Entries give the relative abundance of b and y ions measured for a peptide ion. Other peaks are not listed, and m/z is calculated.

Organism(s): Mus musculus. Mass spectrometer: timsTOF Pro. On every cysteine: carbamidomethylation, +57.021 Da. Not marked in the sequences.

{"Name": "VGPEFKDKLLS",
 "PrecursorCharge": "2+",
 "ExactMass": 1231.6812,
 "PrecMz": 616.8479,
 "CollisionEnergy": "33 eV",
 "mz_array": [460.313,530.261,575.340,703.435,773.383,850.503,979.546,1014.562],
 "intensity_array": [890,465,684,698,999,753,848,862],
 "annotation": ["y4","b5","y5","y6","b7","y7","y8","b9"]}

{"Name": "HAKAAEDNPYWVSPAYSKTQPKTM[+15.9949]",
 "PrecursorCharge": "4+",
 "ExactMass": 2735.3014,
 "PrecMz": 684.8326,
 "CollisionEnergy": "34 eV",
 "mz_array": [362.175,408.235,419.196,467.723,479.272,492.249,549.254,550.276,585.795,608.315,620.307,634.321,642.294,677.837,721.355,723.342,727.371,820.411,837.385,849.450,901.943,936.482,950.469,1007.491,1097.501,1099.545],
 "intensity_array": [999,342,533,666,352,352,666,666,542,580,504,647,533,999,457,304,580,599,733,400,428,124,371,438,181,200],
 "annotation": ["b7^2+","b4","b8^2+","b9^2+","b5","y4","b10^2+","y9^2+","y10^2+","b6","y5","y11^2+","b11^2+","y12^2+","y6","b7","y13^2+","y14^2+","b8","y7","y15^2+","y8","y16^2+","y17^2+","b10","y9"]}

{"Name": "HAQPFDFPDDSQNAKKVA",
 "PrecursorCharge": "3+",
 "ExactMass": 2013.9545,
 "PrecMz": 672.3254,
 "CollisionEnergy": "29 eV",
 "mz_array": [337.162,348.659,423.246,434.215,445.313,480.759,516.350,581.283,586.799,629.262,630.393,660.333,696.310,717.847,785.831,839.907,843.378,903.936,913.926,939.455,940.431,1055.458,1075.538],
 "intensity_array": [698,491,827,577,241,517,439,629,836,534,603,456,439,500,551,551,999,603,456,474,241,77,353],
 "annotation": ["b3","b6^2+","y8^2+","b4","y4","y9^2+","y5","b5","y11^2+","b11^2+","y6","y12^2+","b6","y13^2+","b14^2+","y15^2+","b7","y16^2+","b16^2+","y17^2+","b8","b9","y10"]}

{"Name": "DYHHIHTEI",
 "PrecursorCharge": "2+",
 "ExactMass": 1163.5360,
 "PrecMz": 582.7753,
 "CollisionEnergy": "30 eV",
 "mz_array": [362.192,416.156,499.251,553.215,612.335,666.299,749.394,803.358,886.453,904.406,1033.449],
 "intensity_array": [290,760,522,999,400,579,698,562,295,247,207],
 "annotation": ["y3","b3","y4","b4","y5","b5","y6","b6","y7","b7","b8"]}

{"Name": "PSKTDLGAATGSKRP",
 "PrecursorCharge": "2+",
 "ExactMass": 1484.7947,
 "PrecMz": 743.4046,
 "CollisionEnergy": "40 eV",
 "mz_array": [313.187,400.267,414.235,529.262,544.320,642.346,645.368,699.367,716.405,787.442,841.441,844.464,957.548,1072.575],
 "intensity_array": [460,431,343,705,519,999,450,215,509,421,480,920,725,500],
 "annotation": ["b3","y3","b4","b5","y5","b6","y6","b7","y7","y8","b9","y9","y10","y11"]}